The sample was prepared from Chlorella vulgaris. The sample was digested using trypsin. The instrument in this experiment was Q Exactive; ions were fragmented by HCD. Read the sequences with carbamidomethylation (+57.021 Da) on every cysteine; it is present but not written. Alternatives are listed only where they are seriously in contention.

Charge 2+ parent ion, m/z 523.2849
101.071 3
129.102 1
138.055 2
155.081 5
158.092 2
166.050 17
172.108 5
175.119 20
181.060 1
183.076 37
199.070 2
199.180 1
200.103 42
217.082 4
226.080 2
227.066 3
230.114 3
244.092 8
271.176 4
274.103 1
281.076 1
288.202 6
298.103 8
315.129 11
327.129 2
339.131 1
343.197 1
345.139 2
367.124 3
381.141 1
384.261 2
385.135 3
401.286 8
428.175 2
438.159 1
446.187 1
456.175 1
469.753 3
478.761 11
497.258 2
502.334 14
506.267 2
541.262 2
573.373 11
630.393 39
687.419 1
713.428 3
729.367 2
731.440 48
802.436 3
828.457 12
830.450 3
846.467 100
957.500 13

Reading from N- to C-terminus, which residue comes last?
That is arginine (R).

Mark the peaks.
  101.071 immonium Q
  158.092 y1-NH3
  172.108 a2
  175.119 y1
  183.076 b2-NH3
  199.070 int DT-H2O
  200.103 b2
  217.082 int DT
  230.114 int TGA
  244.092 int QD
  271.176 y2-NH3
  274.103 int DTG
  288.202 y2
  298.103 b3-NH3
  315.129 b3
  327.129 int QDT-H2O
  343.197 int GATL
  345.139 int QDT
  384.261 y3-NH3
  401.286 y3
  456.175 b5-NH3
  478.761 y9-H2O^2+
  502.334 y4
  573.373 y5
  630.393 y6
  713.428 y7-H2O
  731.440 y7
  828.457 y8-H2O
  846.467 y8
  957.500 y9-NH3

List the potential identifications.
1. AQDTGATLLR | very high, 99%

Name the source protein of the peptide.
Uncharacterized protein (D9Q98_001600, A0A9D4TUM8), residues 63 to 72.

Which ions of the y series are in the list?
y1, y2, y3, y4, y5, y6, y7 and y8.